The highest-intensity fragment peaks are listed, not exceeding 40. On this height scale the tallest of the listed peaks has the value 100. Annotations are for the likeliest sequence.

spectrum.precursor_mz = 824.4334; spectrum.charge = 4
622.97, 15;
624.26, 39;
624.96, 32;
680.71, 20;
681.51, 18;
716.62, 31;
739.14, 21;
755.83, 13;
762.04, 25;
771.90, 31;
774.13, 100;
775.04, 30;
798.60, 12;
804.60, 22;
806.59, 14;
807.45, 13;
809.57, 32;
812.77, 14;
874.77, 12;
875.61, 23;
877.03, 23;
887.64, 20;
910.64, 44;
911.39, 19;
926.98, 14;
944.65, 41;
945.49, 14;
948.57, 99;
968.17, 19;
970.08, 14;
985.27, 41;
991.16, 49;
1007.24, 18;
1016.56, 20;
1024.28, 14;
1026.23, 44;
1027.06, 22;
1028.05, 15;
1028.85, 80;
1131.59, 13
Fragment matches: 774.13 (y13++), 944.65 (y16++), 1026.23 (y17++), 1131.59 (b10), 622.97 (b11++), 762.04 (b13++), 968.17 (b17++), 809.57 (b14-H2O++)
Best candidate: FESVHPSIYAIYDLIDAIPDHLIQQQIR (confidence 0.90)
PTMs: none
Formula: C152H232N38O44
Calculated mass: 3293.7085 Da
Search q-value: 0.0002
Observed mass: 3293.704 Da
Residues whose order the peaks leave open: F1-A10, D16-A17, I18-R28

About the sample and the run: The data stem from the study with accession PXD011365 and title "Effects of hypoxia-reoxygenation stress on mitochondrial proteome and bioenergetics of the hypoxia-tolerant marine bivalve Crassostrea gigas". The sample was taken from Magallana gigas. The sample was digested using trypsin. MS2 resolution: low (0.5 m/z tolerance).